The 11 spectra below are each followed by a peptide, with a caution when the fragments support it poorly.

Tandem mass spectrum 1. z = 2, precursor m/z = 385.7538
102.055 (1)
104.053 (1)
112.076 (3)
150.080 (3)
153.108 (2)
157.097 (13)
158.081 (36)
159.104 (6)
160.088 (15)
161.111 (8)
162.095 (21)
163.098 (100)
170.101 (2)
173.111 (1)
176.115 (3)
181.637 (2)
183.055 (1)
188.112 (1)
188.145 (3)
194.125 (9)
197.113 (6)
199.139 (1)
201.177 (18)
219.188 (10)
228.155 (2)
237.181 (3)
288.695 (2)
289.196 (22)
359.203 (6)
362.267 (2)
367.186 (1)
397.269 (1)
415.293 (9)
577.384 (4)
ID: unassigned

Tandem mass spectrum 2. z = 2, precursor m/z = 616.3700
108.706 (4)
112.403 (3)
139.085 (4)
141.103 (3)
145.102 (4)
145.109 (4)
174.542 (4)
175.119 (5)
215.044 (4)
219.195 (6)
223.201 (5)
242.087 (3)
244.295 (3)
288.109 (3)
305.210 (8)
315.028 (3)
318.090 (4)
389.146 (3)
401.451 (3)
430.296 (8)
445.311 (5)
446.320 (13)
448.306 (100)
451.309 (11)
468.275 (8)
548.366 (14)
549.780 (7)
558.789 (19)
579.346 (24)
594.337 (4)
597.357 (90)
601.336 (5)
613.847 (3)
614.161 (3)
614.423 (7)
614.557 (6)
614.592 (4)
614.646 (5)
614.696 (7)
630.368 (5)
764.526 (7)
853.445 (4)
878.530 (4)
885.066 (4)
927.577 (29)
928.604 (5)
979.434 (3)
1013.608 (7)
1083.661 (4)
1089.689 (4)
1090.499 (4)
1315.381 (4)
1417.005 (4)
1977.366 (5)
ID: unidentified

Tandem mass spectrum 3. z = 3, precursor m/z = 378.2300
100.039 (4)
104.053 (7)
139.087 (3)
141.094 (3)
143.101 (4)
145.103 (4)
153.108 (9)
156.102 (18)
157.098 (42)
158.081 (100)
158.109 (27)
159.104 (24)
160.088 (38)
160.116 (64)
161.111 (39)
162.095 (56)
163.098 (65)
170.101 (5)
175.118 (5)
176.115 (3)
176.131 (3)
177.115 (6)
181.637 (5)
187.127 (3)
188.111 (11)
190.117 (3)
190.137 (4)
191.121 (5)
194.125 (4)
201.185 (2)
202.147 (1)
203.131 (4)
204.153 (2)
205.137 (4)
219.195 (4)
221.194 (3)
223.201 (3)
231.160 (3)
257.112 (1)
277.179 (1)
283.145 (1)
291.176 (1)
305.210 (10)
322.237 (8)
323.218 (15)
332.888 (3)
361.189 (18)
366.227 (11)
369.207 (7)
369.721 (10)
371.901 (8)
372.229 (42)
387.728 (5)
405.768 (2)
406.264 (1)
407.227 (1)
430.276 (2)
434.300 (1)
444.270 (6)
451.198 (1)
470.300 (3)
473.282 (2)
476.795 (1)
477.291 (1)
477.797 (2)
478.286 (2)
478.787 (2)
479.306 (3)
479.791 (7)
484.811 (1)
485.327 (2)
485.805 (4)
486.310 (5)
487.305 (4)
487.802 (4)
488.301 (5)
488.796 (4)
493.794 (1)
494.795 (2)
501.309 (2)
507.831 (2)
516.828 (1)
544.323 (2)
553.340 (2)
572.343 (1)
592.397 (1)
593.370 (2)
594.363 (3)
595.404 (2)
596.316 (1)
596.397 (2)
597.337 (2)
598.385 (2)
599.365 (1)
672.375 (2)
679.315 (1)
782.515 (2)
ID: (+304.21)-RGAANLAR
Conf.: 0.55
Interpreted peaks:
372.229 → precursor-H2O+++
305.210 → cleaved tag
479.791 → b7++
444.270 → b6++
387.728 → b5++
175.118 → y1+
231.160 → b1++
473.282 → y4+
672.375 → y7+
501.309 → b2-NH3+
544.323 → y5+
572.343 → b3-NH3+

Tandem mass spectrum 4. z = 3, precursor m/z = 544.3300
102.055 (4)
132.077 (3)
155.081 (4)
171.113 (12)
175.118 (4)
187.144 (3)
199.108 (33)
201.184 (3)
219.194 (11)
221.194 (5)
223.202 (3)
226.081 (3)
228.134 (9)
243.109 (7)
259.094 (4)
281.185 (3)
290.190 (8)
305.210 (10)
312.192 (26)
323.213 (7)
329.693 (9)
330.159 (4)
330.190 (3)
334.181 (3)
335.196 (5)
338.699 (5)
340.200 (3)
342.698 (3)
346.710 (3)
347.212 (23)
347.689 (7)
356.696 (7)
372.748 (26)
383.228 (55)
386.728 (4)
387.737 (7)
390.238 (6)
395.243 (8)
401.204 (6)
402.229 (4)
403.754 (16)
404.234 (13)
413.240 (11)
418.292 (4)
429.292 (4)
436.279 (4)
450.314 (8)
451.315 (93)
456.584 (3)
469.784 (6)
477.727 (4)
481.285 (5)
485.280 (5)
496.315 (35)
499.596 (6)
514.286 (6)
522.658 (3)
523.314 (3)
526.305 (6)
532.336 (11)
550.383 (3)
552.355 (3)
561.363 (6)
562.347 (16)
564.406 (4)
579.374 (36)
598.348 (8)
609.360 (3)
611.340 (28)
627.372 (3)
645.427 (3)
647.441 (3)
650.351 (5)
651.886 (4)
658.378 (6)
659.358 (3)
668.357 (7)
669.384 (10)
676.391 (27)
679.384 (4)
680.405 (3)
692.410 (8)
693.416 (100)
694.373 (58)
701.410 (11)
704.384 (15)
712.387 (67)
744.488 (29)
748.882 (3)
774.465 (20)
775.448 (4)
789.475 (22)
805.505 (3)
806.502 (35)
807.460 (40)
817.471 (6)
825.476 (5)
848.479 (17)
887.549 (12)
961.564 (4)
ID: unidentified

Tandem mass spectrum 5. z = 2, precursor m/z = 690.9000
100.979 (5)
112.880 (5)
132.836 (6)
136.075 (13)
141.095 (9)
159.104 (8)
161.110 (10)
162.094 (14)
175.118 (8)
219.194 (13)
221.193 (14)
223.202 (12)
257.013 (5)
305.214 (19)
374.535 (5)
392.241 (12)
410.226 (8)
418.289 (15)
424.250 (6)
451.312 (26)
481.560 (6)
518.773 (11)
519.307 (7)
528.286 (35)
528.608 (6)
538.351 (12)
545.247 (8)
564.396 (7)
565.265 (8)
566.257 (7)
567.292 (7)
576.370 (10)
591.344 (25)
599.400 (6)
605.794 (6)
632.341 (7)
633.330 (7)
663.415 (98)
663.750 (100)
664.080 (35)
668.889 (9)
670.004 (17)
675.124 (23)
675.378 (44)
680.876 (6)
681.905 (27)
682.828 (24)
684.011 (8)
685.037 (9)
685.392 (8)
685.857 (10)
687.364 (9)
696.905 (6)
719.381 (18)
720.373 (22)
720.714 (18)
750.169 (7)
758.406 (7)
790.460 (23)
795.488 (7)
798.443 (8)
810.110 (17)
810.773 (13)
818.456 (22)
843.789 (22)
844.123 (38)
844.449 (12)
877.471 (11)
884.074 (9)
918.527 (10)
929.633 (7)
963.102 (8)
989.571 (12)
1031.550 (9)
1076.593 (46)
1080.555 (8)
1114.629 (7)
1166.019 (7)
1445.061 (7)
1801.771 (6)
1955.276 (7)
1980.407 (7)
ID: no peptide assigned

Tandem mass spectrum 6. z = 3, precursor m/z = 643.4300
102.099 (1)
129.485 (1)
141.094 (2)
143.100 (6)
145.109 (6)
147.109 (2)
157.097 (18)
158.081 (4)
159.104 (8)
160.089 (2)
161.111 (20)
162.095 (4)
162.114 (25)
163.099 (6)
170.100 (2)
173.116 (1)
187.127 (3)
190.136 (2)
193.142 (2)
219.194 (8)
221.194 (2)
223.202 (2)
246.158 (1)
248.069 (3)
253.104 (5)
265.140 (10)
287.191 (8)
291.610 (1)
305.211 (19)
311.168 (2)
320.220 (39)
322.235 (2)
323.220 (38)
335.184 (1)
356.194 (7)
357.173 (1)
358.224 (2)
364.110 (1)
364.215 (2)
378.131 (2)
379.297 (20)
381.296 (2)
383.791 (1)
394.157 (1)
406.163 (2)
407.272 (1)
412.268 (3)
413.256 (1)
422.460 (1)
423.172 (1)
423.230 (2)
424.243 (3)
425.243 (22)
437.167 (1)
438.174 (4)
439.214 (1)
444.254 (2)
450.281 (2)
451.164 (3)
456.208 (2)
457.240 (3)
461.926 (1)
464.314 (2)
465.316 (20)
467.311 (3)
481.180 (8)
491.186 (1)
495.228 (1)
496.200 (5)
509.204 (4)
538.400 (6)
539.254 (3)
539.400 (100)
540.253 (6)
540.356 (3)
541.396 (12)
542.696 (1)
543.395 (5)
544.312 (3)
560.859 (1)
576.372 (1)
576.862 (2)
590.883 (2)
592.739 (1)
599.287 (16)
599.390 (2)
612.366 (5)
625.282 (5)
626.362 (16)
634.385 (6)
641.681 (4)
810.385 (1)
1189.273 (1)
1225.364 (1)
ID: none found

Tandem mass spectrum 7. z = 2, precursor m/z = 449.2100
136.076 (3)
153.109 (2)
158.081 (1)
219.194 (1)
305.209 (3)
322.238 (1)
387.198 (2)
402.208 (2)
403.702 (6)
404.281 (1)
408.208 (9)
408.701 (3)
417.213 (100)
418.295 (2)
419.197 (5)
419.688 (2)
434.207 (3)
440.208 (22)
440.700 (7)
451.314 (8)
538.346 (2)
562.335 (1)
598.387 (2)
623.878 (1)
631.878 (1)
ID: unknown

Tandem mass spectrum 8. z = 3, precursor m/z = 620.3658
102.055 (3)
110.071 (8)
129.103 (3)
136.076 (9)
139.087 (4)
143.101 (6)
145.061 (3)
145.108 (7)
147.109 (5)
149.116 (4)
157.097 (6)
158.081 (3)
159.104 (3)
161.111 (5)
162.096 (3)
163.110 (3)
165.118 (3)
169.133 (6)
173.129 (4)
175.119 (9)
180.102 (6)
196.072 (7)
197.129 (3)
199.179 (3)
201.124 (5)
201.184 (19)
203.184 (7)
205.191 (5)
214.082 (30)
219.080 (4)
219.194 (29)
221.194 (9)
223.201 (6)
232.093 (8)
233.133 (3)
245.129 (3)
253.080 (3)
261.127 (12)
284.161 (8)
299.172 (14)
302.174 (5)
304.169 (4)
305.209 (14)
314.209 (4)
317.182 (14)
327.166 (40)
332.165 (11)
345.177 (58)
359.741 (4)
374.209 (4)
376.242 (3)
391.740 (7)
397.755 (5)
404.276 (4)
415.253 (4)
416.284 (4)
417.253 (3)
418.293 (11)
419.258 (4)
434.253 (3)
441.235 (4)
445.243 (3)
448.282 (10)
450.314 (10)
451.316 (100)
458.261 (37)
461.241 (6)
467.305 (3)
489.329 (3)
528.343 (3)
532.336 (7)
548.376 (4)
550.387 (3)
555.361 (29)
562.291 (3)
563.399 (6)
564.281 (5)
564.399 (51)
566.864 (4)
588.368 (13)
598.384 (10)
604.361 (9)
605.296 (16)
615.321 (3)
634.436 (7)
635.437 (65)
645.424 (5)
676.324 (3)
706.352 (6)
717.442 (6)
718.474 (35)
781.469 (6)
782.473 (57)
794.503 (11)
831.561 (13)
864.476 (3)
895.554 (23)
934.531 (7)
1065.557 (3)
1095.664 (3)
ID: (+304.21)-LADLM(+15.99)NSPVFK(+304.21)
Conf.: 0.45
Interpreted peaks:
451.316 → y1+
305.209 → cleaved tag
418.293 → b1+
794.503 → y4+
598.384 → y2+
604.361 → b3+
717.442 → b4+
397.755 → y4++
864.476 → b5+
489.329 → b2+
1065.557 → b7+

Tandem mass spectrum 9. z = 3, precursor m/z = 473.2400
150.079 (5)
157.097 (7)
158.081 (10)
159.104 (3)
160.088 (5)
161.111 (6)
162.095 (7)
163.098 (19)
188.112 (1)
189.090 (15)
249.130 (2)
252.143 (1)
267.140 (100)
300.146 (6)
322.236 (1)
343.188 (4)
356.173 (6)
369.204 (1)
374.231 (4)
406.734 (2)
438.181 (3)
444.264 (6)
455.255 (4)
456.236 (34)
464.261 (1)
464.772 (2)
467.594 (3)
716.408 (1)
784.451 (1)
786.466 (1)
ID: none found

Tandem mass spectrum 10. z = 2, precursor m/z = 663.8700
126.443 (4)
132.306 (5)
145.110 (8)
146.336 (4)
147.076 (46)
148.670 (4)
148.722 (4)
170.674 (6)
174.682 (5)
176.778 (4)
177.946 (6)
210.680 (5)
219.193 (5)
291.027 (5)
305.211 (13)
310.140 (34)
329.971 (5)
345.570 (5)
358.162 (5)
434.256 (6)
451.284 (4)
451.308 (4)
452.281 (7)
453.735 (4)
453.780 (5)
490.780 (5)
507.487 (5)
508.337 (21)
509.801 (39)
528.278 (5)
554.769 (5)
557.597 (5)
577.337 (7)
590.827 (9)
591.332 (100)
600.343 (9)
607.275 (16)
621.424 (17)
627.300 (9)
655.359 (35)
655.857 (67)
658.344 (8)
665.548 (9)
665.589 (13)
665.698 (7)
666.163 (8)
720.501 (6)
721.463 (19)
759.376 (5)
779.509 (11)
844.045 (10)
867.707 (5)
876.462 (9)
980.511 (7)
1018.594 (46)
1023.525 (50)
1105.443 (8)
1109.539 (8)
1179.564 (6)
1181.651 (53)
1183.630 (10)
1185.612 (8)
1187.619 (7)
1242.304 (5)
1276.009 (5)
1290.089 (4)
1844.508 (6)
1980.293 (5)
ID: no peptide assigned

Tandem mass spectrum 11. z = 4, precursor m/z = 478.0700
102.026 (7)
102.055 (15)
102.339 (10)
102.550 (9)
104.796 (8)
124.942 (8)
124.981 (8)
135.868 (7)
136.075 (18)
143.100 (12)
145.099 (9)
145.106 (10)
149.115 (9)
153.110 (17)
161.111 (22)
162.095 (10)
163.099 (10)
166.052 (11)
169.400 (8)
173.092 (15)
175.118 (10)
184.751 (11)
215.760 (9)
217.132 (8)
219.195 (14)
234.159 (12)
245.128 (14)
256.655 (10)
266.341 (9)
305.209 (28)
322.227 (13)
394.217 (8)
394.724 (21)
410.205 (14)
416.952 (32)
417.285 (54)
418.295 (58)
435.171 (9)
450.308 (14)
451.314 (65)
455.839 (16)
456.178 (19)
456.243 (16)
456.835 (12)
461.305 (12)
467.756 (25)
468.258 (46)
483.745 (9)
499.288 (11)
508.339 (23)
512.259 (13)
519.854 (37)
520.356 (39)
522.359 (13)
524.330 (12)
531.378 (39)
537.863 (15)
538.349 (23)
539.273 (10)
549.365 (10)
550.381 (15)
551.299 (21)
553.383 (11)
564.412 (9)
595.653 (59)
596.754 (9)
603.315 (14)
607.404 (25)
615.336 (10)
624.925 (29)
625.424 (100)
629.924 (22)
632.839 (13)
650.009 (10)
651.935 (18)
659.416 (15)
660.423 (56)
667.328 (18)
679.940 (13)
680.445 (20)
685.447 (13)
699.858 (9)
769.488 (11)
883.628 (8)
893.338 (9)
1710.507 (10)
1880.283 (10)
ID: (+304.21)-ILEPIK(+304.21)GVK(+304.21)
Conf.: 0.98
Interpreted peaks:
625.424 → y6++
451.314 → y1+
418.295 → b1+
660.423 → b3+
417.285 → y6+++
520.356 → y4++
531.378 → b2+
305.209 → cleaved tag
607.404 → y3+
680.445 → b7++
651.935 → b6++
102.055 → immonium E
550.381 → y2+

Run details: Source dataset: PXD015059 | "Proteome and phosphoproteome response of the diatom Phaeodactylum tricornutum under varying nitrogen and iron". Organism: Phaeodactylum tricornutum. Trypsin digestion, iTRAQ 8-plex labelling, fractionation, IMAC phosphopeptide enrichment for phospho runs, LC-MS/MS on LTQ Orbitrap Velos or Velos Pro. The digesting enzyme was trypsin. Mass spectrometer: LTQ Orbitrap Velos.